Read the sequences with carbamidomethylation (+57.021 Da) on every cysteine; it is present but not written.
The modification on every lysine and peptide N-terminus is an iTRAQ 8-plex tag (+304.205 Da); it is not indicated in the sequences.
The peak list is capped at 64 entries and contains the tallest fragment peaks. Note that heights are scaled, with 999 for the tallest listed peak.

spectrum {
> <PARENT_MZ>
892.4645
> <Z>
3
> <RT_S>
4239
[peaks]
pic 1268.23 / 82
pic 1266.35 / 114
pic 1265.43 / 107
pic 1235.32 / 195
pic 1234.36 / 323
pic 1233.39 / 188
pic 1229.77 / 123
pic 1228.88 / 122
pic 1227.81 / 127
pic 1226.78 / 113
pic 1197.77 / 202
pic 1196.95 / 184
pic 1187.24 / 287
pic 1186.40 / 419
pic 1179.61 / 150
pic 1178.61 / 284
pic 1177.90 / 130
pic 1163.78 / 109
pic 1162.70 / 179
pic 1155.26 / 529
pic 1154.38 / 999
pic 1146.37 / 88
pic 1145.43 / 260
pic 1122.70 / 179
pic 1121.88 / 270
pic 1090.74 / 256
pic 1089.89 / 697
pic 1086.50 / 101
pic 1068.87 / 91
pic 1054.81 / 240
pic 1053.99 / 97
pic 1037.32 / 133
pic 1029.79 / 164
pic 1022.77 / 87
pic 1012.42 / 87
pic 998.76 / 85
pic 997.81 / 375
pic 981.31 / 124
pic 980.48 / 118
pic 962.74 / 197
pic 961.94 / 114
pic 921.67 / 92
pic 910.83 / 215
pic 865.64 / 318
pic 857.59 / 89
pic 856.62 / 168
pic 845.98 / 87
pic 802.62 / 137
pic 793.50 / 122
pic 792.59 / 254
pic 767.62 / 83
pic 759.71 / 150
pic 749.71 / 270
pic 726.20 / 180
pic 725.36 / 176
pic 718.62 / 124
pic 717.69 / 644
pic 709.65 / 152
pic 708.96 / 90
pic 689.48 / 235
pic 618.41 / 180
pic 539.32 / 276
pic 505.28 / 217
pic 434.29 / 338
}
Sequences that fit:
1. EALALCTDRDLQEM[+15.9949]GIPLGPR (very strong, 99%)
Mods: oxidation on M14
Elemental formula: C106[13C]7H191N32[15N]O37S2
Monoisotopic mass: 2674.3725 Da
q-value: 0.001
Peak annotations:
m/z 434.29: b1
m/z 1178.61: b8
m/z 539.32: y5
m/z 749.71: y13++
m/z 1121.88: y20++
m/z 689.48: b4
m/z 505.28: b2
m/z 618.41: b3
m/z 725.36: b10++
m/z 856.62: y8
m/z 1029.79: y18++
m/z 1179.61: b8 isotope
m/z 1226.78: y11
m/z 1012.42: b15++
m/z 845.98: b12++

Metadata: Organism(s): Rattus rattus. Proteins were cut into peptides with trypsin. Fragmentation: CID; instrument: LTQ Orbitrap Velos. The fragment scans are low resolution (about ±0.5 m/z).